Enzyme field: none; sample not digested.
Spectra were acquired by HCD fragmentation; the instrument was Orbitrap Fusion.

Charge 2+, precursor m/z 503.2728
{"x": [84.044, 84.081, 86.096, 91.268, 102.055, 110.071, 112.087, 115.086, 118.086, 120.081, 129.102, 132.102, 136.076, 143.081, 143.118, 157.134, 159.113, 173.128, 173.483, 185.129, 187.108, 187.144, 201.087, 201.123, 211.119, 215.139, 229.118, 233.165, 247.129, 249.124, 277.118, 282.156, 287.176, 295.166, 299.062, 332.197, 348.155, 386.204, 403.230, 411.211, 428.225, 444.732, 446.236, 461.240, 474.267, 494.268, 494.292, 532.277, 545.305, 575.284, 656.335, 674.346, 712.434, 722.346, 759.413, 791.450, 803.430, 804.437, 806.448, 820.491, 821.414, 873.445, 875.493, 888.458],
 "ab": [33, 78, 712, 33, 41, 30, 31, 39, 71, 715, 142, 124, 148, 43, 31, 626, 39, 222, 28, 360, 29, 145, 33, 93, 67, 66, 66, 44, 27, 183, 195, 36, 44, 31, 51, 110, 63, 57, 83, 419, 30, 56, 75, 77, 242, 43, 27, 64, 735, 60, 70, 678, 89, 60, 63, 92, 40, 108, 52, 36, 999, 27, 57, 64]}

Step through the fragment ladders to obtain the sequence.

A precursor at m/z 503.2728 with charge 2+ means a neutral mass of 1004.531 Da.

y series, C-terminal residue first, counted from water plus a proton (19.018):
y1 118.086: +99.068 = V
y2 247.129: +129.043 = E
y3 403.230: +156.101 = R
y4 474.267: +71.037 = A
y5 545.305: +71.038 = A
y6 674.346: +129.041 = E
y7 821.414: +147.068 = F
Gap between the last y ion and the whole peptide (MH+): 184.12 = a mass that would fit A + L/I

Starting from a proton (1.007), the b series reads from the N-terminus:
b2 185.129: +184.122 = a mass that would fit A + L/I
b3 332.197: +147.068 = F
b4 461.240: +129.043 = E
b5 532.277: +71.037 = A
b7 759.413: +227.136 = a mass that would fit A + R, or L/I + N, or Q + V
b8 888.458: +129.045 = E
MH+ minus water minus the last b ion: 99.07 = V

So far the sequence reads [gap 184.122]FEAAREV, with masses in place of the unread parts.

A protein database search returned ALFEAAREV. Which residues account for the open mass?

The gap of 184.122 is AL, calculated 184.121.
Peptide mass: 1004.529 Da (calculated).

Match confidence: 0.99
Fragment assignments:
| m/z | ion |
|---|---|
| 118.086 | y(1) |
| 247.129 | y(2) |
| 403.230 | y(3) |
| 474.267 | y(4) |
| 545.305 | y(5) |
| 674.346 | y(6) |
| 821.414 | y(7) |
| 411.211 | y(7)++ |
| 185.129 | b(2) |
| 332.197 | b(3) |
| 461.240 | b(4) |
| 532.277 | b(5) |
| 759.413 | b(7) |
| 888.458 | b(8) |
| 444.732 | b(8)++ |
| 229.118 | y(2)-H2O |
| 386.204 | y(3)-NH3 |
| 656.335 | y(6)-H2O |
| 157.134 | a(2) |
| 494.268 | precursor-H2O++ |
| 115.086 | internal-AA-CO |
| 143.081 | internal-AA |
| 201.087 | internal-EA |
| 249.124 | internal-FE-CO |
| 277.118 | internal-FE |
| 348.155 | internal-FEA |
| 428.225 | internal-EAAR |
| 84.044 | E-H2O immonium |
| 86.096 | L/I immonium |
| 102.055 | E immonium |
| 112.087 | R-NH3 immonium |
| 120.081 | F immonium |